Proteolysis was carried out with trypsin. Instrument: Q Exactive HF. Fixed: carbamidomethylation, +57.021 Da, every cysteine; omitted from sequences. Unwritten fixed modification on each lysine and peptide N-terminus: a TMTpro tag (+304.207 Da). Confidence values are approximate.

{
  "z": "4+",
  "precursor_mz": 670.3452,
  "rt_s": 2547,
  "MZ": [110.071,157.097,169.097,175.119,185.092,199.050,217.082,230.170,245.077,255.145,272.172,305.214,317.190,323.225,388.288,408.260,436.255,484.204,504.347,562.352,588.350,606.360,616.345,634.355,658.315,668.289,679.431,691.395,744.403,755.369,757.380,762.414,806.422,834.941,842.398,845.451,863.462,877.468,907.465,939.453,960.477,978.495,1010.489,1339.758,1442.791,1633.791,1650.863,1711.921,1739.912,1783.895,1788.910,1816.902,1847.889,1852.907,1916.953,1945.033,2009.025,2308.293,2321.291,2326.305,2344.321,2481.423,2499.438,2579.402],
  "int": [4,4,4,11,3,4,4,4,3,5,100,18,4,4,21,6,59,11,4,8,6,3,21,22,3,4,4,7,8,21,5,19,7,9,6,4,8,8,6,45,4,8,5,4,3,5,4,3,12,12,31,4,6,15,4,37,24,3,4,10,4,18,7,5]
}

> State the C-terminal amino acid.
It is arginine (R).

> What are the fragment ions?
| m/z | ion |
|---|---|
| 175.119 | y1 |
| 272.172 | y2 |
| 658.315 | y6 |
| 755.369 | y7 |
| 842.398 | y8 |
| 939.453 | y9 |
| 1010.489 | y10 |
| 1442.791 | y11 |
| 1916.953 | y15 |
| 436.255 | b1 |
| 634.355 | b3 |
| 762.414 | b4 |
| 863.462 | b5 |
| 978.495 | b6 |
| 834.941 | b9++ |
| 1739.912 | b10 |
| 255.145 | y2-NH3 |
| 616.345 | b3-H2O |
| 744.403 | b4-H2O |
| 845.451 | b5-H2O |
| 960.477 | b6-H2O |
| 1650.863 | b9-H2O |
| 408.260 | a1 |
| 606.360 | a3 |
| 1711.921 | a10 |
| 157.097 | internal PS-CO |
| 169.097 | internal AP |
| 185.092 | internal PS |
| 217.082 | internal TD |
| 245.077 | internal DE |
| 484.204 | internal PAAED |
| 504.347 | internal KA |
| 562.352 | internal EK |
| 691.395 | internal EEK |
| 806.422 | internal DEEK |
| 305.214 | cleaved tag |

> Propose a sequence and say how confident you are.
1. MPTQTDEEKAPSPAAEDPR	secure

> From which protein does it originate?
Metastasis associated 1 family, member 3 (Mta3, A0A0G2JTK6), residues 418 to 436.

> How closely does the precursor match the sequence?
The theoretical value, m/z 670.3451, yields a relative error of +0.1 ppm.